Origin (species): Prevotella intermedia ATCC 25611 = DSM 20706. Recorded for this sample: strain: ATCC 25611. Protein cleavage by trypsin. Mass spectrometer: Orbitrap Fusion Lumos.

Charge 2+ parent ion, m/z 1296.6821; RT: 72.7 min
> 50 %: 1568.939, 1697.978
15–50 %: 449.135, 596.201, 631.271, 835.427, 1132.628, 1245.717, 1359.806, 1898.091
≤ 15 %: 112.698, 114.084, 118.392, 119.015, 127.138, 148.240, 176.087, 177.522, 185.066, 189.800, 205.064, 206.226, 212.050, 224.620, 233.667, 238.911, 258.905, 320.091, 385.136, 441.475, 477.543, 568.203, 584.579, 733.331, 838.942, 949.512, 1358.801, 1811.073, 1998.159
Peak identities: 835.427 is y8; 1132.628 is y11 +ALL; 1245.717 is y12 +L; 1358.801 is y13 +L; 1568.939 is y15 +PL; 1697.978 is y16 +E; 1811.073 is y17 +I; 1898.091 is y18 +S; 205.064 is b2 +M[Oxidation]G; 320.091 is b3 +D; 449.135 is b4 +E; 596.201 is b5 +F; 385.136 is b4-CH4SO; 631.271 is b6-CH4SO
Assignment: M[Oxidation]GDEFVSIEPLLLALLTVNSTASR, 99%
Mods: oxidation on M1
Elemental formula: C114H190N28O38S
Intensity explained: 61%
Bond coverage: 12 of 23
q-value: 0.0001
Order not fixed by the main ion series: M1-G2, P10-L11, A14-L16, T17-R24